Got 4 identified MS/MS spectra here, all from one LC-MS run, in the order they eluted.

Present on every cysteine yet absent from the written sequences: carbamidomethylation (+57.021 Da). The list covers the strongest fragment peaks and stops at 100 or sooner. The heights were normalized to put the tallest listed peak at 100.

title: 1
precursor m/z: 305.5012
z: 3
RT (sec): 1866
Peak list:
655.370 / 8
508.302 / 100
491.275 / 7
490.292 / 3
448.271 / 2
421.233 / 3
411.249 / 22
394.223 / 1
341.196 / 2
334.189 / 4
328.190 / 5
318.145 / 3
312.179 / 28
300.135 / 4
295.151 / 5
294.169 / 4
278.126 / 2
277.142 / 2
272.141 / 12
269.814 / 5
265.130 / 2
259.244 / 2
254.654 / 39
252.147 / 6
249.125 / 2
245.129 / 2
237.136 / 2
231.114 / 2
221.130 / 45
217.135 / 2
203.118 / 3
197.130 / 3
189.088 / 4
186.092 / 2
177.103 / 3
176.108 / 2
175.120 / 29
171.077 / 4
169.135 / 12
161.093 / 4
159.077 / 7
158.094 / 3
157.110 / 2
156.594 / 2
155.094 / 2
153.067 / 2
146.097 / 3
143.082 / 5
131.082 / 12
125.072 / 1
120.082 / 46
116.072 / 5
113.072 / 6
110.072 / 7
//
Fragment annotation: imm H = 110.072, imm F = 120.082, a2 = 131.082, y2++ = 156.594, y1-H2O = 157.110, y1-NH3 = 158.094, b2 = 159.077, int. ST-CO = 161.093, int. PV-CO = 169.135, int. ST-H2O = 171.077, y1 = 175.120, int. ST = 189.088, int. PV = 197.130, int. FP-CO = 217.135, int. TF-CO = 221.130, int. TF-H2O = 231.114, int. VH = 237.136, int. FP = 245.129, int. TF = 249.125, y4++ = 254.654, y2-H2O = 294.169, y2-NH3 = 295.151, y2 = 312.179, y5++ = 328.190, int. PVH = 334.189, y3-NH3 = 394.223, y3 = 411.249, y4-H2O = 490.292, y4-NH3 = 491.275, y4 = 508.302, y5 = 655.370
First choice: ASTFPVHR
Confidence in the match: confident
Also possible: none
Organism: Homo sapiens
Observed mass: 913.482 Da
Stretches of unproven order: A1-S2

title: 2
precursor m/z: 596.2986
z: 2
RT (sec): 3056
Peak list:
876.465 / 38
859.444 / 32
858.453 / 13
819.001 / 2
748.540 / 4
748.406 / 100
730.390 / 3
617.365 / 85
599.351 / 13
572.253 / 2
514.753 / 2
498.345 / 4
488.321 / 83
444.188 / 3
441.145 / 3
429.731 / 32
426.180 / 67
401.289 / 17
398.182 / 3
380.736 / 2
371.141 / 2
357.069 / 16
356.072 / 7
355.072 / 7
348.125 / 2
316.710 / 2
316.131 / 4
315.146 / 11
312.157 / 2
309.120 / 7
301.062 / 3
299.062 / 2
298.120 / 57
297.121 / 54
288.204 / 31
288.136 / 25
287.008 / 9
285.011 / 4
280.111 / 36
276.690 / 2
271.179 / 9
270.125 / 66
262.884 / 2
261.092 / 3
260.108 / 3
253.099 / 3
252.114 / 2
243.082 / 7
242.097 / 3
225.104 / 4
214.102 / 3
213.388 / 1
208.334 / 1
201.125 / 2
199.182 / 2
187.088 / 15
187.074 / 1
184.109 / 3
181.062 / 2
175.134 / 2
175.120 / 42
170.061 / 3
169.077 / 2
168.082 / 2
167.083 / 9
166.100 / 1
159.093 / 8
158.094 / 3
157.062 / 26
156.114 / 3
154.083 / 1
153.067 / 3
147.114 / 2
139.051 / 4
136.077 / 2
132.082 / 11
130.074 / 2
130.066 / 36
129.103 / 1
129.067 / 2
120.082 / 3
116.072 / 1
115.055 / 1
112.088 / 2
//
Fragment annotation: imm R-NH3 = 112.088, y1-NH3 = 158.094, imm W = 159.093, y1 = 175.120, int. SL = 201.125, int. ME-H2O = 243.082, int. QM = 260.108, int. ME = 261.092, y2-NH3 = 271.179, a2 = 288.136, y2 = 288.204, b2-H2O = 298.120, int. WQ = 315.146, b2 = 316.131, int. MES = 348.125, y3 = 401.289, b3-H2O = 426.180, y7-H2O++ = 429.731, b3 = 444.188, y4 = 488.321, y5-H2O = 599.351, y5 = 617.365, y6-H2O = 730.390, y6 = 748.406, y7-H2O = 858.453, y7-NH3 = 859.444, y7 = 876.465
First choice: EWQMESLIR
Confidence in the match: confident
Also possible: none
Organism: Homo sapiens
Observed mass: 1190.583 Da
Stretches of unproven order: E1-W2

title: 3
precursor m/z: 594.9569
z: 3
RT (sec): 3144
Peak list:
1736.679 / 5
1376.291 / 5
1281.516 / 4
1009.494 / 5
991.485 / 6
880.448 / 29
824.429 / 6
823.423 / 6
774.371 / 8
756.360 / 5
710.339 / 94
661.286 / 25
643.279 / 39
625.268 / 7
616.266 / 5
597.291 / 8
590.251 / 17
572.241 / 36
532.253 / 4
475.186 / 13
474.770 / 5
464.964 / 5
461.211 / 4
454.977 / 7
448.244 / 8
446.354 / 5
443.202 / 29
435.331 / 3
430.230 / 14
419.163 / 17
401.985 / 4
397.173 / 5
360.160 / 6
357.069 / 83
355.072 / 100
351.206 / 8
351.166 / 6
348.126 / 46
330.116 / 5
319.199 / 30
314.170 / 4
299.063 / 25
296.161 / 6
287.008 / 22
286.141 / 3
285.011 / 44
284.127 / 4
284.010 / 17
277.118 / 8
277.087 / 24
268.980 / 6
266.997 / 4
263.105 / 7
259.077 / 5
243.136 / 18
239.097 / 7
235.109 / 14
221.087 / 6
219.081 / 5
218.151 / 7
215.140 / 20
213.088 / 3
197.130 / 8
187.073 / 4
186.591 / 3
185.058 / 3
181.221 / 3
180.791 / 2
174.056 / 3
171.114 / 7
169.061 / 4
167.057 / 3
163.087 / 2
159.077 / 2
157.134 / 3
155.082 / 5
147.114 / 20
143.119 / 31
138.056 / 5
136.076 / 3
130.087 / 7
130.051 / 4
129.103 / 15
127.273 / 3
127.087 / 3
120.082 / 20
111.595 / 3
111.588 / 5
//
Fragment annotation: imm F = 120.082, y1-H2O = 129.103, y1-NH3 = 130.087, y1 = 147.114, a2 = 215.140, y2 = 218.151, b2 = 243.136, int. GLD = 286.141, b3-H2O = 296.161, b3 = 314.170, y3 = 319.199, int. AM[Oxidation]E = 348.126, int. AM[Oxidation]EA = 419.163, y4-H2O = 430.230, b4-H2O = 443.202, y4 = 448.244, b4 = 461.211, b5-H2O = 572.241, b5 = 590.251, b6-CH4SO = 597.291, b6-H2O = 643.279, b6 = 661.286, y6 = 710.339, b7-H2O = 756.360, b7 = 774.371, y7 = 823.423, y8 = 880.448, y9-H2O = 991.485, y9 = 1009.494
First choice: ELAM[Oxidation]EALEGLDFETAK
Confidence in the match: confident
Also possible: none
Organism: Homo sapiens
Observed mass: 1781.849 Da
Stretches of unproven order: E1-L2, D11-F12

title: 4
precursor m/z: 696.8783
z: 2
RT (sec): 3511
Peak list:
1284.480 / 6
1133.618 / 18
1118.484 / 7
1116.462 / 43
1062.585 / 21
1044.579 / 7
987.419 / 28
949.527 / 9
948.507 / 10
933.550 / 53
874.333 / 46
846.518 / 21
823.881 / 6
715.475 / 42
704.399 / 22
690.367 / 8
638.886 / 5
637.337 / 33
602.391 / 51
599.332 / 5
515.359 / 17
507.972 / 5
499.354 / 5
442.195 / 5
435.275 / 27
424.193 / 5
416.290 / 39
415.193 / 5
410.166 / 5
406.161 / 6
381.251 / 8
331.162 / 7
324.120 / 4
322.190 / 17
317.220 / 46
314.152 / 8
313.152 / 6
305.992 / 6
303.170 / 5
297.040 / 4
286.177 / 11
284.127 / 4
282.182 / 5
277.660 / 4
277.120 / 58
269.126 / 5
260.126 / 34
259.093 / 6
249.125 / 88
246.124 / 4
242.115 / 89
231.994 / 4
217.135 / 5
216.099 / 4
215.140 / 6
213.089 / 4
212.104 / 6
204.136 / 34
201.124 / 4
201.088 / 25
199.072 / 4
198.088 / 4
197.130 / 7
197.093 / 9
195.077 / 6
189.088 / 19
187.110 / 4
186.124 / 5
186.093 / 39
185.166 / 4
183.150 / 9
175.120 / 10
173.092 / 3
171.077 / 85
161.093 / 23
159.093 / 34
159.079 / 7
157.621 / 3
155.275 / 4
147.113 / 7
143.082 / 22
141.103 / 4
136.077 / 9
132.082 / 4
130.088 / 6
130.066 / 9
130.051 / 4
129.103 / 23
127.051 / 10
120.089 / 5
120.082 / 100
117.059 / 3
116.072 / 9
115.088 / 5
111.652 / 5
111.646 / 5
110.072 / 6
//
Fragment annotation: int. AA-CO = 115.088, y1-H2O = 129.103, y1-NH3 = 130.088, int. AA = 143.082, y1 = 147.113, int. SA = 159.079, a2 = 161.093, b2-H2O = 171.077, int. AE-CO = 173.092, y2-H2O = 186.124, y2-NH3 = 187.110, b2 = 189.088, int. AE = 201.088, int. IS = 201.124, y2 = 204.136, b3-H2O = 242.115, b3 = 260.126, int. SVV = 286.177, a4 = 303.170, b4-H2O = 313.152, y3 = 317.220, b4 = 331.162, y4 = 416.290, b5-H2O = 442.195, y5 = 515.359, y6 = 602.391, y7 = 715.475, y8 = 846.518, y9 = 933.550, y10-H2O = 1044.579, y10 = 1062.585
First choice: TSAAESMISVVLGK
Confidence in the match: confident
Also possible: none
Organism: Homo sapiens
Observed mass: 1391.742 Da
Stretches of unproven order: T1-S2

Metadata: Source species: Homo sapiens. Proteolysis was carried out with trypsin. Ion dissociation was performed by HCD.